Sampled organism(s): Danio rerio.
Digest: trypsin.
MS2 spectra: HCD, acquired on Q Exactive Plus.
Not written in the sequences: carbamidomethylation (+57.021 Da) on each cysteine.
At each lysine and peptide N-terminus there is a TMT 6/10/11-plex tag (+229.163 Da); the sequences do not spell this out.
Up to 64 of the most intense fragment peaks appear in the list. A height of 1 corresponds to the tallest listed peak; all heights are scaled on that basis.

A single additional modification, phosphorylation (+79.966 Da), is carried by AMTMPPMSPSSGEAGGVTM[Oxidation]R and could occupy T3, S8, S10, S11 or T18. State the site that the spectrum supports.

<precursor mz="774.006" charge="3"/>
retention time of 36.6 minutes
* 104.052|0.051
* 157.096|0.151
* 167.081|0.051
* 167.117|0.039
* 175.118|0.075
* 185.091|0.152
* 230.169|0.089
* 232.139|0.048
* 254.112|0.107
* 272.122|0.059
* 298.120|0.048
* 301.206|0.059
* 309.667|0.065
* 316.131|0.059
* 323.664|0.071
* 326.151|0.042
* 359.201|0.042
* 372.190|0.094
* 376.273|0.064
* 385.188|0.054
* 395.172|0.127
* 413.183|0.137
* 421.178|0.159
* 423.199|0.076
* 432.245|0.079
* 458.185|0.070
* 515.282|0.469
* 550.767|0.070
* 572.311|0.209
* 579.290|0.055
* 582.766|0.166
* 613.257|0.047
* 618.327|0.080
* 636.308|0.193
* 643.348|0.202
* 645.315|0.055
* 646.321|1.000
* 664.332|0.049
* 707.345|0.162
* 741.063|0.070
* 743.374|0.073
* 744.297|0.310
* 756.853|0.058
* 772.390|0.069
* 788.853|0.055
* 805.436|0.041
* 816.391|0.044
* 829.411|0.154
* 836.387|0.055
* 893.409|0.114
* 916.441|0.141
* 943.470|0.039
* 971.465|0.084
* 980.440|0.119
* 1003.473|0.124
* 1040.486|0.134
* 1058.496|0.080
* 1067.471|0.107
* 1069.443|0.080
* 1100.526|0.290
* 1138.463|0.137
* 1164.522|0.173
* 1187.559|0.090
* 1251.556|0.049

On the basis of b4 at 744.297, y16++ at 788.853 and b7 at 1069.443, the site that fits is T3, not S8. Putting the modification on T3 matches y12++ at 582.766, b4 at 744.297 and y12 at 1164.522; putting it on S10 does not. y12++ at 582.766, b4 at 744.297 and y12 at 1164.522 will fit T3 but will not fit S11. The modification resides on T3; written in full, AMT[Phospho]MPPMSPSSGEAGGVTM[Oxidation]R.

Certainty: 99%
Fragment ions:
104.052  imm. M
157.096  internal GV
167.081  internal SP-H2O
175.118  y1
185.091  internal SP
230.169  tag ion
254.112  internal SPS-H2O
272.122  internal SPS
298.120  internal PMS-H2O
301.206  b1
316.131  internal PMS
326.151  internal MPP
359.201  y3-CH4SO
413.183  internal PPMS
423.199  y3
432.245  b2
458.185  internal PSSGE
515.282  b3-H3PO4
550.767  y12-CH4SO++
572.311  y6-CH4SO
579.290  y5
582.766  y12++
613.257  b3
636.308  y6
643.348  y7-CH4SO
646.321  b4-H3PO4
707.345  y7
743.374  b5-H3PO4
744.297  b4
756.853  y16-CH4SO++
772.390  y8-CH4SO
788.853  y16++
829.411  y9-CH4SO
836.387  y8
893.409  y9
916.441  y10-CH4SO
971.465  b7-H3PO4
980.440  y10
1003.473  y11-CH4SO
1058.496  b8-H3PO4
1067.471  y11
1069.443  b7
1100.526  y12-CH4SO
1138.463  b8-H2O
1164.522  y12
1187.559  y13-CH4SO
1251.556  y13